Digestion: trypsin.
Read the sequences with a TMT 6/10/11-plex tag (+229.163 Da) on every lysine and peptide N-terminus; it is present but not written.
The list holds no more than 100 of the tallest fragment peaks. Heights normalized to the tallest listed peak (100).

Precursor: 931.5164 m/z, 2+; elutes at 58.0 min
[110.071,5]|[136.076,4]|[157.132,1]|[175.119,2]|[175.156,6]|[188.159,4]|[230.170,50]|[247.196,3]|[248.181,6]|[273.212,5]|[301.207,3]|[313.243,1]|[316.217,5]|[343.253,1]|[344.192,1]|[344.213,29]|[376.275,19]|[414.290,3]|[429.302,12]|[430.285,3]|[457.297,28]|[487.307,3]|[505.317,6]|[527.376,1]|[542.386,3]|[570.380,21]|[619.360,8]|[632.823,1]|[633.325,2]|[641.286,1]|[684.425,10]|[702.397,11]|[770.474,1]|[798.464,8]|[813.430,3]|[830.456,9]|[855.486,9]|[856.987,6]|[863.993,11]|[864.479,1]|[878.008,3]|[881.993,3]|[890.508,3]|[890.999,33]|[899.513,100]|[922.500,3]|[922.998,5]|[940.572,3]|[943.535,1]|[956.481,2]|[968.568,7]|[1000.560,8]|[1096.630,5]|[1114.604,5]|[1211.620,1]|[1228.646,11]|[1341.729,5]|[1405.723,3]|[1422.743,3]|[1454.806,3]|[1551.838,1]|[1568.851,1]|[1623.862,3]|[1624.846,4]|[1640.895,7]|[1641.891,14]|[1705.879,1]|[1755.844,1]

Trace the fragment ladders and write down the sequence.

The precursor ion at m/z 931.5164 carries charge 2+, so its neutral mass is 1861.018 Da.

y series (read from the C-terminus; start 19.018, water plus a proton):
y1 376.275: +357.257 = K(+229.16)
y2 505.317: +129.042 = E
y3 619.360: +114.043 = N
y? 1405.723: +786.363 = an open gap
MH+ exceeds the last y ion by 456.30, corresponding to maybe A + R, or L/I + N, or Q + V, after taking off the terminal +229.16; order not shown

b series, N-terminal end first, starting from the mass of a proton (1.007):
b1 344.213: +343.206 = N with the terminal +229.16
b2 457.297: +113.084 = L/I
b3 570.380: +113.083 = L/I
b4 684.425: +114.045 = N
b5 798.464: +114.039 = N
b6 855.486: +57.022 = G
b7 968.568: +113.082 = L/I
b8 1096.630: +128.062 = Q

Given the precursor mass, the b ion at 1096.630 and the y ion at 619.360 break bonds that are 147.04 apart: M(+15.99)

Match: NLINNGLQM(ox)NEK, calculated mass 1861.013 Da. Telling L from I takes more than these masses.

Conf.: 0.99
Fragment ions: cleaved tag = 230.170 | a1 = 316.217 | b1 = 344.213 | y1 = 376.275 | a2 = 429.302 | b2 = 457.297 | y2-H2O = 487.307 | y2 = 505.317 | a3 = 542.386 | b3 = 570.380 | y3 = 619.360 | b4 = 684.425 | y4-CH4SO = 702.397 | a5 = 770.474 | b5 = 798.464 | y5-CH4SO = 830.456 | b6 = 855.486 | parent-CH4SO++ = 899.513 | parent-H2O++ = 922.500 | parent-NH3++ = 922.998 | a7 = 940.572 | y6-CH4SO = 943.535 | b7 = 968.568 | y7-CH4SO = 1000.560 | b8 = 1096.630 | y8-CH4SO = 1114.604 | y9-CH4SO = 1228.646 | y10-CH4SO = 1341.729 | y10 = 1405.723 | b11-CH4SO = 1422.743 | y11-CH4SO = 1454.806